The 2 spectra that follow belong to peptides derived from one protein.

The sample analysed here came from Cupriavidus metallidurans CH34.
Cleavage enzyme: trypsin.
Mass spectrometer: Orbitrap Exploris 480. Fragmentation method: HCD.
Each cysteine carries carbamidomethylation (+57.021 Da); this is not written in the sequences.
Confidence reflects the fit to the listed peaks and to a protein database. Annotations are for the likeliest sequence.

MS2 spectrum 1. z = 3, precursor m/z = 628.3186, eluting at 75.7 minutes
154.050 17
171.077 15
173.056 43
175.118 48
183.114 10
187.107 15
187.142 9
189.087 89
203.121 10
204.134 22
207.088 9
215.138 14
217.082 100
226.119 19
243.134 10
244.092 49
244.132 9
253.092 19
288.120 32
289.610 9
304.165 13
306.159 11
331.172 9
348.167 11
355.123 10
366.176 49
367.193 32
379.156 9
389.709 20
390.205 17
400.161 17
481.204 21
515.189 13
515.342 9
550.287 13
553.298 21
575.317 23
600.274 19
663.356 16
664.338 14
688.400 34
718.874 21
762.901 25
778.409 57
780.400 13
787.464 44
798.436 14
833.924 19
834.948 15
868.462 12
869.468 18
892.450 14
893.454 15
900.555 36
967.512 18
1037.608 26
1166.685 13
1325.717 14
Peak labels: y1+ 175.118, y2+ 304.165, y5+ 575.317, y6+ 688.400, y7+ 787.464, y8+ 900.555, y9+ 1037.608, y11+ 1325.717, y11++ 663.356, y13++ 762.901, y14++ 798.436, y15++ 833.924, b2+ 217.082, b3+ 288.120, y12-NH3++ 718.874, a2+ 189.087, int(LE-CO) 215.138, int(LE) 243.134
Peptide: SEAAAQCQHLVLSALER - 99%

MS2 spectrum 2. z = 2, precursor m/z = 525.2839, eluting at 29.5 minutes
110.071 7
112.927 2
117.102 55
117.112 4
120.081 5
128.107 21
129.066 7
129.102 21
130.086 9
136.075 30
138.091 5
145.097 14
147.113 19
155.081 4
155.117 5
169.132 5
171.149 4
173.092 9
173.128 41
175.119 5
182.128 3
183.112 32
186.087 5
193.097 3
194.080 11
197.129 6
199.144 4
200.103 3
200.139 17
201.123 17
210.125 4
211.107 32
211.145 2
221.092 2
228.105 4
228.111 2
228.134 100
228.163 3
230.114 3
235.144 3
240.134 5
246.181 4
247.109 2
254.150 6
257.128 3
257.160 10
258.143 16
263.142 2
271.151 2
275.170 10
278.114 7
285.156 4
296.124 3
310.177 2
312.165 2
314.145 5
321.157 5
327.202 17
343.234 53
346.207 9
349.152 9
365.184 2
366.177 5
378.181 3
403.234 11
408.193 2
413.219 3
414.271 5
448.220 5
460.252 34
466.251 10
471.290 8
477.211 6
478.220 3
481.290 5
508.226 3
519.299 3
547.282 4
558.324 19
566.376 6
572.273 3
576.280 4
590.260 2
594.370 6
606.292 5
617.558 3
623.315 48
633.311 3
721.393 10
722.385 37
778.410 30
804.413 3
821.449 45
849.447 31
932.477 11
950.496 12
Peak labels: y1+ 147.113, y2+ 246.181, y3+ 343.234, y4+ 414.271, y5+ 471.290, y6+ 558.324, y7+ 721.393, y8+ 778.410, y9+ 849.447, y10+ 950.496, b2+ 201.123, y1-H2O+ 129.102, y1-NH3+ 130.086, y6-NH3++ 271.151, y10-H2O+ 932.477, b2-H2O+ 183.112, b3-H2O+ 254.150, a2+ 173.128, int(TAG) 230.114, immonium Y 136.075
Peptide: VTAGYSGAPVK - 99%

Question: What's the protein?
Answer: PKHD-type hydroxylase Rmet_3078 (Rmet_3078, Q1LIS6).

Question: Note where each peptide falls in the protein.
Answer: VTAGYSGAPVK (33-43), SEAAAQCQHLVLSALER (52-68).

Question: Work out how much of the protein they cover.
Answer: 28 of its 228 residues (12%).